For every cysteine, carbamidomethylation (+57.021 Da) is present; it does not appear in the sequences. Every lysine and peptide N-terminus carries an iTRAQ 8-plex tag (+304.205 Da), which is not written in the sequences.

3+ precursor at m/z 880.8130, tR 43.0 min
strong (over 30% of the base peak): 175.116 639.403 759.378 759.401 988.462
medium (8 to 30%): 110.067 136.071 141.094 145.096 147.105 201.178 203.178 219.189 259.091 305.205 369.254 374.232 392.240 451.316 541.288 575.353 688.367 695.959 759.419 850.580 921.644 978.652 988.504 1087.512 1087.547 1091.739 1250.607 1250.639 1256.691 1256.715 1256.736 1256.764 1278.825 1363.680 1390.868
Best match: KLAGLADLYVNDAFGTAHR 99%
Mods: only the fixed ones; Elemental formula: C105[13C]14H190N32[15N]2O33; Intensity explained: 49%; Backbone bonds with an ion: 12 of 18; Order taken from the database: A6-D7, N11-D12, A13-F14, G15-H18
Fragment annotation: y1 175.116 | b1(2+) 369.254 | y5 541.288 | b7(2+) 639.403 | b8(2+) 695.959 | y7 759.401 | b2 850.580 | b3 921.644 | b4 978.652 | y9 988.462 | y10 1087.512 | b5 1091.739 | y11 1250.607 | y12 1363.680 | b8 1390.868

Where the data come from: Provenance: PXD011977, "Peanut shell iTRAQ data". The sample derives from Arachis hypogaea. Conditions of this sample: run type: fraction series; material: shell; extract: high-pH reversed-phase peptide fraction; itraq channels: mixed treatment conditions. The protease used was trypsin. Mass spectrometer used: TripleTOF 5600.